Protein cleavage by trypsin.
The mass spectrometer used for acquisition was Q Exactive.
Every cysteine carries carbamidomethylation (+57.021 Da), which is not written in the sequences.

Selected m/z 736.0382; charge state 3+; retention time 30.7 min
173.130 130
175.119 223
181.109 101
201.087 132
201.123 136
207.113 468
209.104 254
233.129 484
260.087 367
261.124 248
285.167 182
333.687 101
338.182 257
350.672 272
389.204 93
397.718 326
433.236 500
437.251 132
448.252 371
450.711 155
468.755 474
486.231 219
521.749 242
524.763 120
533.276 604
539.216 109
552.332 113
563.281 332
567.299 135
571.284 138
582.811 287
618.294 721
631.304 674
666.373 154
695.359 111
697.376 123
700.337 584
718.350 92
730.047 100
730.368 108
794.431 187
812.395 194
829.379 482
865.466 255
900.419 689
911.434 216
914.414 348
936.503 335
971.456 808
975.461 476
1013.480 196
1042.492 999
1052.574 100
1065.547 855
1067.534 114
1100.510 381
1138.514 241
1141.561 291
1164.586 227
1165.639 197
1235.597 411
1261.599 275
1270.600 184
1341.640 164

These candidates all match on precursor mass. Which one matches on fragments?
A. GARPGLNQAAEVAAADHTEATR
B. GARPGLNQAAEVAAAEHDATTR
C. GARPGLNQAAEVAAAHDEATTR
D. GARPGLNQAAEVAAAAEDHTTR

It is B, GARPGLNQAAEVAAAEHDATTR. Ion types: b and y; matched: 25 for A, 28 for B, 26 for C and 25 for D.

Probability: 99%
Ions assigned:
y10: 1042.492
b11: 1065.547
y9: 971.456
y8: 900.419
b11^2: 533.276
y6: 700.337
b9^2: 433.236
y7: 829.379
b10^2: 468.755
y4: 448.252
b10: 936.503
y5: 563.281
b8^2: 397.718
y11: 1141.561
b12^2: 582.811
y6^2: 350.672
b9: 865.466
y10^2: 521.749
y1: 175.119
y9^2: 486.231
b8: 794.431
y12: 1270.600
b3: 285.167
y13: 1341.640
y8^2: 450.711
b7: 666.373
y11^2: 571.284
int AE: 201.087
b11-17^2: 524.763
parent-17^3: 730.368
b7^2: 333.687
b8-17^2: 389.204
Probably co-isolated: SGDLSVDETTYSAK, charge 2, m/z 736.84; its peaks: b3 260.087, y8 914.414, y9 1013.480, y10 1100.510